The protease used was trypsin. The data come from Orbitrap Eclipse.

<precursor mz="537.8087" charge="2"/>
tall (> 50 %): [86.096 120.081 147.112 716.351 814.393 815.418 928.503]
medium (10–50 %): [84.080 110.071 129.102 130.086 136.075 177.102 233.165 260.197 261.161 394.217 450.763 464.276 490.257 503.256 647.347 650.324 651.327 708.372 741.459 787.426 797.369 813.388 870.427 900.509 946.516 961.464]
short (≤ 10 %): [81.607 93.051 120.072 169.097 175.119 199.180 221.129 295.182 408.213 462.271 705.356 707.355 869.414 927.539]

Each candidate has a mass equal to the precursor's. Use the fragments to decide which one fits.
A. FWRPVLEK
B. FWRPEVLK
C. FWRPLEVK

(B)
b and y ions matched in the spectrum: 6 for A, 10 for B and 6 for C.

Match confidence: 99%
Explained peaks: b6 815.42, imm(L/I) 86.10, imm(F) 120.08, b5 716.35, b7 928.50, y1 147.11, a7 900.51, y1-NH3 130.09, y1-H2O 129.10, imm(K-NH3) 84.08, a6 787.43, b3 490.26, y2 260.20, y6 741.46, y7 2+ 464.28, b6 2+ 408.21, y7 927.54